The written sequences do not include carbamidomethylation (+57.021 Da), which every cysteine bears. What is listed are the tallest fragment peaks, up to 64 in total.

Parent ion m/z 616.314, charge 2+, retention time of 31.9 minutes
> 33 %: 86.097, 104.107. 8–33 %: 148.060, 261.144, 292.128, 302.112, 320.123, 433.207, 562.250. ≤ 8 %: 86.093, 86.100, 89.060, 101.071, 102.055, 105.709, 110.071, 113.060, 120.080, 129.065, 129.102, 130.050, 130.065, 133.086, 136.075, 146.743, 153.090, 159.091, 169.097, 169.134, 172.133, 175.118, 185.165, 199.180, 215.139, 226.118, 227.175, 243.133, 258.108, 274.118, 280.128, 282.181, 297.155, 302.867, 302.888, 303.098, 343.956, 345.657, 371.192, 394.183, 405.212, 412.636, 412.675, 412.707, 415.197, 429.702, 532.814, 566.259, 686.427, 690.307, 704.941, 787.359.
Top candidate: [+42.0106]-NYLEQPAILE
Probability correct: 75%
Observed mass: 1230.613 Da
Annotated peaks: 148.060 = y1, 261.144 = y2, 320.123 = b2, 433.207 = b3, 562.250 = b4, 690.307 = b5, 787.359 = b6, 130.050 = y1-H2O, 243.133 = y2-H2O, 302.112 = b2-H2O, 303.098 = b2-NH3, 415.197 = b3-H2O, 129.065 = a1, 292.128 = a2, 405.212 = a3, 169.097 = PA internal, 199.180 = IL-CO internal, 226.118 = QP internal, 227.175 = IL internal, 258.108 = EQ internal, 282.181 = PAI internal, 297.155 = QPA internal, 371.192 = LEQ internal, 86.097 = imm. L/I, 101.071 = imm. Q, 102.055 = imm. E, 136.075 = imm. Y

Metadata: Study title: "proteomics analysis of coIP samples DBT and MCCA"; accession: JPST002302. The biological source of the sample is Mus musculus. The sample: treatment: anti-MCCA antibody pull-down. The proteins had been digested by trypsin. Fragmentation by HCD; spectra measured on Q Exactive.